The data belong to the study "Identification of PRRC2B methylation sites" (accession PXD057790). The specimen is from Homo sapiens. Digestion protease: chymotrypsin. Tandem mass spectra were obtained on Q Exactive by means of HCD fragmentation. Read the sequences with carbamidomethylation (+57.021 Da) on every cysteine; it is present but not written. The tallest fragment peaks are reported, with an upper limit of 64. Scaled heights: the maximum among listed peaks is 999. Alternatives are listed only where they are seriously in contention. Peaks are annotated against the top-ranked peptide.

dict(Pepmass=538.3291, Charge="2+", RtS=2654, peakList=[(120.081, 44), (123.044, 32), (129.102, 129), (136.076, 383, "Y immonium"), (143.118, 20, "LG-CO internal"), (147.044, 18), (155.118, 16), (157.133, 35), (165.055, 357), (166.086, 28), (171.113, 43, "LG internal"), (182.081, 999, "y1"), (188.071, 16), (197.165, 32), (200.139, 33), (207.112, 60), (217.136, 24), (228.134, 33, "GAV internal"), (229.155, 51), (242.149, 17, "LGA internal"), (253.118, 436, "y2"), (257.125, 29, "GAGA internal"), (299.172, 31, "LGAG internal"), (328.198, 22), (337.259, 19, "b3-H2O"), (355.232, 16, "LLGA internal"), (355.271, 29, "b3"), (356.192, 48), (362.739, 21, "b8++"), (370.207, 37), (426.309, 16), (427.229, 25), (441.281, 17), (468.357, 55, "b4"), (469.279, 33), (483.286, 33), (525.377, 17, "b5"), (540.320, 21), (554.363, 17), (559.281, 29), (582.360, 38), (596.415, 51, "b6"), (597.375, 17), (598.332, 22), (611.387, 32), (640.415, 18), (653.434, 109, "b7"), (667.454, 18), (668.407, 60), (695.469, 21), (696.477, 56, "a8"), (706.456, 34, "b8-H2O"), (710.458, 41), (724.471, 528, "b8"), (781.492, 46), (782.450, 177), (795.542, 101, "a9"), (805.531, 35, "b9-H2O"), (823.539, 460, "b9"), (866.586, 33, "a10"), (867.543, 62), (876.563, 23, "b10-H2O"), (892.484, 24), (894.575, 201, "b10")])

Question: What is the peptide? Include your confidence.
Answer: KLLLGAGAVAY (secure, 99%)

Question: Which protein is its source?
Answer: Prohibitin-2 (PHB2, Q99623), residues 24 to 34.

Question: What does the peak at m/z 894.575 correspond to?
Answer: Assignment for m/z 894.575: b10, i.e. the first 10 residues (KLLLGAGAVA), charge 1+.